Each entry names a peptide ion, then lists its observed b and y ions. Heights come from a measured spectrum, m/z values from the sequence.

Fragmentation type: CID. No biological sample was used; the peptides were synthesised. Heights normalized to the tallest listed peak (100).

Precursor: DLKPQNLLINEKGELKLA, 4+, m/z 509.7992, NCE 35
ion 166.121: 1 <y3²⁺>
ion 179.110: 1 <b3²⁺>
ion 203.139: 2 <y2>
ion 229.118: 13 <b2>
ion 253.497: 1 <y7³⁺>
ion 287.184: 1 <y5²⁺>
ion 291.666: 2 <b5²⁺>
ion 296.511: 1 <y8³⁺>
ion 331.234: 2 <y3>
ion 334.526: 1 <y9³⁺>
ion 348.687: 12 <b6²⁺>
ion 357.213: 3 <b3>
ion 372.220: 10 <y10³⁺>
ion 405.229: 30 <b7²⁺>
ion 409.915: 13 <y11³⁺>
ion 444.263: 7 <y8²⁺>
ion 444.318: 7 <y4>
ion 447.610: 11 <y12³⁺>
ion 454.266: 2 <b4>
ion 461.771: 16 <b8²⁺>
ion 469.605: 3 <b12³⁺>
ion 501.285: 24 <y9²⁺>
ion 518.313: 1 <b9²⁺>
ion 528.310: 1 <y14³⁺>
ion 531.626: 1 <b14³⁺>
ion 557.827: 93 <y10²⁺>
ion 560.661: 5 <y15³⁺>
ion 569.321: 1 <b15³⁺>
ion 573.361: 2 <y5>
ion 575.335: 3 <b10²⁺>
ion 582.325: 6 <b5>
ion 614.369: 100 <y11²⁺>
ion 630.382: 3 <y6>
ion 641.054: 5 <y17³⁺>
ion 649.714: 18 <b17³⁺>
ion 670.911: 24 <y12²⁺>
ion 696.367: 28 <b6>
ion 727.932: 6 <y13²⁺>
ion 732.414: 1 <b13²⁺>
ion 758.477: 1 <y7>
ion 809.452: 12 <b7>
ion 840.488: 1 <y15²⁺>
ion 853.478: 1 <b15²⁺>
ion 887.520: 1 <y8>
ion 904.536: 1 <y16²⁺>
ion 917.525: 1 <b16²⁺>
ion 922.536: 3 <b8>
ion 961.078: 1 <y17²⁺>
ion 974.067: 1 <b17²⁺>
ion 1001.563: 1 <y9>
ion 1035.620: 1 <b9>
ion 1149.663: 1 <b10>

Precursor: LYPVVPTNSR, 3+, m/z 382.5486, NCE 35
ion 175.119: 4 <y1>
ion 239.124: 1 <y4²⁺>
ion 262.151: 1 <y2>
ion 277.155: 100 <b2>
ion 287.651: 17 <y5²⁺>
ion 337.185: 2 <y6²⁺>
ion 374.207: 51 <b3>
ion 376.194: 9 <y3>
ion 435.246: 18 <y8²⁺>
ion 473.276: 6 <b4>
ion 477.242: 3 <y4>
ion 572.344: 9 <b5>
ion 574.294: 4 <y5>
ion 669.397: 1 <b6>
ion 673.363: 1 <y6>
ion 770.445: 1 <b7>
ion 772.431: 1 <y7>

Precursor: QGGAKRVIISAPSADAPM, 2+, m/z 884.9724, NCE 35
ion 247.111: 2 <y2>
ion 314.146: 5 <b4>
ion 318.148: 13 <y3>
ion 433.175: 6 <y4>
ion 442.241: 20 <b5>
ion 462.293: 3 <b9²⁺>
ion 504.212: 3 <y5>
ion 541.327: 1 <b11²⁺>
ion 591.244: 5 <y6>
ion 598.342: 8 <b6>
ion 633.370: 5 <b13²⁺>
ion 664.356: 3 <y13²⁺>
ion 668.888: 15 <b14²⁺>
ion 688.297: 88 <y7>
ion 697.410: 12 <b7>
ion 726.402: 84 <b15²⁺>
ion 728.403: 4 <y14²⁺>
ion 759.334: 35 <y8>
ion 761.920: 100 <b16²⁺>
ion 763.922: 6 <y15²⁺>
ion 792.432: 35 <y16²⁺>
ion 810.447: 59 <b17²⁺>
ion 810.494: 59 <b8>
ion 846.366: 36 <y9>
ion 923.578: 76 <b9>
ion 959.450: 10 <y10>
ion 1010.611: 16 <b10>
ion 1072.534: 2 <y11>
ion 1081.648: 86 <b11>
ion 1178.700: 3 <b12>
ion 1265.732: 3 <b13>
ion 1327.704: 6 <y13>
ion 1451.797: 26 <b15>
ion 1455.799: 4 <y14>
ion 1522.834: 27 <b16>

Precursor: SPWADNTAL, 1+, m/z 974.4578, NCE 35
ion 304.187: 1 <y3>
ion 371.171: 16 <b3>
ion 418.230: 1 <y4>
ion 442.208: 23 <b4>
ion 533.257: 3 <y5>
ion 557.235: 57 <b5>
ion 604.294: 10 <y6>
ion 671.278: 38 <b6>
ion 772.326: 100 <b7>
ion 790.373: 55 <y7>
ion 843.363: 95 <b8>
ion 887.426: 6 <y8>

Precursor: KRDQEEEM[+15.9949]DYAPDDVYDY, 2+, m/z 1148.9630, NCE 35
ion 400.230: 5 <b3>
ion 460.171: 2 <y3>
ion 528.289: 2 <b4>
ion 559.240: 1 <y4>
ion 589.243: 1 <b9²⁺>
ion 657.331: 4 <b5>
ion 670.775: 1 <b10²⁺>
ion 674.267: 3 <y5>
ion 706.293: 6 <b11²⁺>
ion 754.820: 1 <b12²⁺>
ion 786.374: 8 <b6>
ion 789.294: 1 <y6>
ion 812.333: 8 <b13²⁺>
ion 869.847: 26 <b14²⁺>
ion 886.346: 56 <y7>
ion 915.417: 10 <b7>
ion 919.381: 22 <b15²⁺>
ion 957.384: 23 <y8>
ion 1000.913: 26 <b16²⁺>
ion 1058.426: 100 <b17²⁺>
ion 1062.452: 5 <b8>
ion 1084.916: 7 <y17²⁺>
ion 1120.447: 22 <y9>
ion 1177.479: 44 <b9>
ion 1235.474: 1 <y10>
ion 1340.542: 28 <b10>
ion 1382.509: 2 <y11>
ion 1411.579: 75 <b11>
ion 1508.632: 1 <b12>
ion 1511.552: 2 <y12>
ion 1623.659: 9 <b13>
ion 1640.594: 1 <y13>
ion 1738.686: 6 <b14>
ion 1769.637: 1 <y14>
ion 1837.755: 1 <b15>
ion 1897.696: 2 <y15>

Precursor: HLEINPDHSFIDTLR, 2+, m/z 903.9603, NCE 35
ion 251.150: 1 <b2>
ion 288.203: 1 <y2>
ion 380.193: 9 <b3>
ion 389.251: 17 <y3>
ion 426.235: 1 <y7²⁺>
ion 493.277: 18 <b4>
ion 504.278: 6 <y4>
ion 522.249: 1 <b9²⁺>
ion 552.278: 1 <y9²⁺>
ion 595.783: 2 <b10²⁺>
ion 600.804: 2 <y10²⁺>
ion 607.320: 29 <b5>
ion 617.362: 4 <y5>
ion 657.826: 3 <y11²⁺>
ion 709.839: 1 <b12²⁺>
ion 714.367: 3 <y12²⁺>
ion 764.430: 6 <y6>
ion 778.889: 34 <y13²⁺>
ion 819.400: 37 <b7>
ion 835.431: 30 <y14²⁺>
ion 851.462: 18 <y7>
ion 956.458: 5 <b8>
ion 988.521: 61 <y8>
ion 1043.490: 4 <b9>
ion 1103.548: 10 <y9>
ion 1200.601: 100 <y10>
ion 1303.643: 5 <b11>
ion 1314.644: 47 <y11>
ion 1418.670: 30 <b12>
ion 1427.728: 26 <y12>
ion 1556.770: 23 <y13>
ion 1632.802: 5 <b14>
ion 1669.854: 3 <y14>

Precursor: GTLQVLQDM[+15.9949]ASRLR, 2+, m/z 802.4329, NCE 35
ion 272.160: 2 <b3>
ion 288.203: 5 <y2>
ion 400.219: 4 <b4>
ion 444.304: 4 <y3>
ion 499.287: 12 <b5>
ion 531.336: 4 <y4>
ion 553.293: 2 <y9²⁺>
ion 602.373: 6 <y5>
ion 612.372: 14 <b6>
ion 658.835: 3 <b12²⁺>
ion 666.856: 3 <y11²⁺>
ion 715.377: 5 <b13²⁺>
ion 723.398: 8 <y12²⁺>
ion 740.430: 15 <b7>
ion 749.409: 100 <y6>
ion 855.457: 36 <b8>
ion 864.436: 4 <y7>
ion 992.494: 2 <y8>
ion 1002.492: 3 <b9>
ion 1073.530: 1 <b10>
ion 1105.578: 4 <y9>
ion 1160.562: 1 <b11>
ion 1204.647: 1 <y10>
ion 1316.663: 7 <b12>
ion 1332.705: 1 <y11>
ion 1429.747: 12 <b13>

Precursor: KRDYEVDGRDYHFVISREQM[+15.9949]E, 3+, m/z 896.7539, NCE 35
ion 285.203: 3 <b2>
ion 295.096: 1 <y2>
ion 396.206: 1 <b6²⁺>
ion 398.169: 2 <y6²⁺>
ion 400.230: 9 <b3>
ion 423.154: 1 <y3>
ion 482.230: 1 <b8²⁺>
ion 504.245: 2 <y8²⁺>
ion 552.197: 4 <y4>
ion 560.281: 6 <b9²⁺>
ion 563.294: 1 <b4>
ion 577.779: 1 <y9²⁺>
ion 617.794: 35 <b10²⁺>
ion 646.309: 3 <y10²⁺>
ion 692.336: 15 <b5>
ion 699.326: 7 <b11²⁺>
ion 708.298: 3 <y5>
ion 727.840: 3 <y11²⁺>
ion 767.855: 7 <b12²⁺>
ion 785.354: 3 <y12²⁺>
ion 791.405: 7 <b6>
ion 795.330: 7 <y6>
ion 841.390: 12 <b13²⁺>
ion 906.432: 100 <b7>
ion 908.414: 16 <y7>
ion 947.466: 12 <b15²⁺>
ion 990.982: 4 <b16²⁺>
ion 998.963: 9 <y16²⁺>
ion 1007.483: 7 <y8>
ion 1063.484: 1 <y17²⁺>
ion 1069.032: 1 <b17²⁺>
ion 1119.554: 1 <b9>
ion 1133.554: 2 <b18²⁺>
ion 1145.016: 21 <y18²⁺>
ion 1154.551: 4 <y9>
ion 1202.529: 17 <y19²⁺>
ion 1234.581: 1 <b10>
ion 1271.101: 2 <b20²⁺>
ion 1280.580: 3 <y20²⁺>
ion 1291.610: 3 <y10>
ion 1454.673: 20 <y11>
ion 1534.703: 1 <b12>
ion 1569.700: 4 <y12>

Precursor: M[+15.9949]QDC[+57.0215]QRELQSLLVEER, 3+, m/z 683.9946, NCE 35
ion 276.101: 6 <b2>
ion 304.162: 14 <y2>
ion 379.724: 1 <y6²⁺>
ion 391.128: 4 <b3>
ion 418.163: 2 <b6²⁺>
ion 423.240: 1 <y7²⁺>
ion 433.204: 23 <y3>
ion 482.684: 14 <b7²⁺>
ion 487.269: 3 <y8²⁺>
ion 532.273: 68 <y4>
ion 539.226: 17 <b8²⁺>
ion 543.811: 2 <y9²⁺>
ion 551.159: 4 <b4>
ion 603.255: 48 <b9²⁺>
ion 608.333: 1 <y10²⁺>
ion 645.357: 100 <y5>
ion 646.772: 50 <b10²⁺>
ion 703.314: 39 <b11²⁺>
ion 750.412: 10 <y12²⁺>
ion 758.441: 21 <y6>
ion 759.856: 65 <b12²⁺>
ion 809.390: 15 <b13²⁺>
ion 830.428: 20 <y13²⁺>
ion 835.319: 3 <b6>
ion 845.473: 50 <y7>
ion 873.911: 13 <b14²⁺>
ion 887.941: 54 <y14²⁺>
ion 938.432: 4 <b15²⁺>
ion 951.971: 5 <y15²⁺>
ion 964.361: 5 <b7>
ion 973.531: 22 <y8>
ion 1077.445: 10 <b8>
ion 1086.615: 3 <y9>
ion 1205.504: 1 <b9>
ion 1215.658: 1 <y10>
ion 1292.536: 1 <b10>
ion 1405.620: 1 <b11>

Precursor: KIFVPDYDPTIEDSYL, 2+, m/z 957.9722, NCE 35
ion 295.165: 3 <y2>
ion 382.197: 2 <y3>
ion 389.255: 4 <b3>
ion 488.323: 63 <b4>
ion 497.224: 3 <y4>
ion 538.277: 1 <b9²⁺>
ion 585.376: 1 <b5>
ion 626.267: 17 <y5>
ion 645.342: 1 <b11²⁺>
ion 700.403: 8 <b6>
ion 709.864: 2 <b12²⁺>
ion 739.351: 8 <y6>
ion 767.377: 4 <b13²⁺>
ion 810.893: 23 <b14²⁺>
ion 840.399: 2 <y7>
ion 863.466: 27 <b7>
ion 892.425: 52 <b15²⁺>
ion 937.451: 47 <y8>
ion 978.493: 46 <b8>
ion 1052.478: 16 <y9>
ion 1075.546: 1 <b9>
ion 1176.594: 9 <b10>
ion 1215.542: 4 <y10>
ion 1289.678: 49 <b11>
ion 1330.568: 1 <y11>
ion 1418.720: 15 <b12>
ion 1427.621: 100 <y12>
ion 1526.690: 11 <y13>
ion 1533.747: 6 <b13>
ion 1620.779: 12 <b14>
ion 1673.758: 3 <y14>
ion 1783.843: 1 <b15>

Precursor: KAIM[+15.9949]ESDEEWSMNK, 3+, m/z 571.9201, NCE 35
ion 200.139: 2 <b2>
ion 240.118: 4 <y4²⁺>
ion 261.156: 14 <y2>
ion 295.154: 6 <b5²⁺>
ion 313.223: 14 <b3>
ion 333.157: 38 <y5²⁺>
ion 338.670: 5 <b6²⁺>
ion 392.196: 22 <y3>
ion 396.184: 11 <b7²⁺>
ion 397.679: 13 <y6²⁺>
ion 460.705: 51 <b8²⁺>
ion 462.200: 21 <y7²⁺>
ion 479.228: 80 <y4>
ion 525.226: 100 <b9²⁺>
ion 563.229: 44 <y9²⁺>
ion 589.301: 8 <b5>
ion 618.266: 79 <b10²⁺>
ion 627.751: 4 <y10²⁺>
ion 661.782: 43 <b11²⁺>
ion 665.308: 78 <y5>
ion 676.333: 5 <b6>
ion 701.268: 23 <y11²⁺>
ion 727.302: 35 <b12²⁺>
ion 784.324: 34 <b13²⁺>
ion 791.360: 9 <b7>
ion 794.350: 34 <y6>
ion 920.403: 15 <b8>
ion 923.393: 5 <y7>
ion 1038.420: 1 <y8>
ion 1049.446: 28 <b9>
ion 1125.452: 1 <y9>
ion 1254.494: 1 <y10>

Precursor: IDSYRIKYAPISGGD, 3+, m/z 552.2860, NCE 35
ion 191.066: 9 <y2>
ion 229.118: 6 <b2>
ion 248.088: 8 <y3>
ion 316.150: 1 <b3>
ion 318.161: 1 <b5²⁺>
ion 335.120: 21 <y4>
ion 374.703: 1 <b6²⁺>
ion 438.751: 2 <b7²⁺>
ion 448.204: 1 <y5>
ion 454.230: 1 <y9²⁺>
ion 510.772: 1 <y10²⁺>
ion 520.282: 3 <b8²⁺>
ion 545.257: 5 <y6>
ion 555.801: 1 <b9²⁺>
ion 588.822: 1 <y11²⁺>
ion 604.327: 1 <b10²⁺>
ion 616.294: 1 <y7>
ion 635.315: 2 <b5>
ion 660.869: 63 <b11²⁺>
ion 670.354: 2 <y12²⁺>
ion 704.385: 83 <b12²⁺>
ion 713.870: 53 <y13²⁺>
ion 732.896: 59 <b13²⁺>
ion 748.399: 5 <b6>
ion 761.407: 100 <b14²⁺>
ion 771.383: 27 <y14²⁺>
ion 779.357: 1 <y8>
ion 876.494: 1 <b7>
ion 907.452: 1 <y9>
ion 1020.536: 1 <y10>
ion 1110.594: 1 <b9>
ion 1207.647: 1 <b10>